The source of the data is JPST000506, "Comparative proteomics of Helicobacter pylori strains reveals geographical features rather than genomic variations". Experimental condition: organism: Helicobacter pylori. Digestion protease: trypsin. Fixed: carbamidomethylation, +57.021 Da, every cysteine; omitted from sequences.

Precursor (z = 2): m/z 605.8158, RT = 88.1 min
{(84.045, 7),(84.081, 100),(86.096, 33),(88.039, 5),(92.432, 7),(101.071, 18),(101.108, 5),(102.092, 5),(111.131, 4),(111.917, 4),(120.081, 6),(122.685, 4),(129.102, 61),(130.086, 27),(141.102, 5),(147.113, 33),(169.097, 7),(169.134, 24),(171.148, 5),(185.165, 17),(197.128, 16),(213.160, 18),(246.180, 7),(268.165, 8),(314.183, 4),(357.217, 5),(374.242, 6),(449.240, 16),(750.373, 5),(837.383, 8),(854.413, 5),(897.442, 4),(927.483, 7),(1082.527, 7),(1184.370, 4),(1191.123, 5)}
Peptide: KGQFNFDQVK, near certain
Modified residues: none
Elemental formula: C55H83N15O16
Theoretical neutral mass: 1209.6142 Da
Backbone bonds with an ion: 6 of 9
Observed mass: 1209.617 Da
Order not fixed by the main ion series: G2-Q3, N5-D7
Identified fragments:
imm Q-NH3: 84.045
imm K-NH3: 84.081
imm D: 88.039
imm Q: 101.071
a1: 101.108
imm F: 120.081
y1-H2O: 129.102
y1-NH3: 130.086
y1: 147.113
b2-NH3: 169.097
y2: 246.180
b3: 314.183
y3-NH3: 357.217
y3: 374.242
y6: 750.373
b7: 837.383
y7: 897.442
y9: 1082.527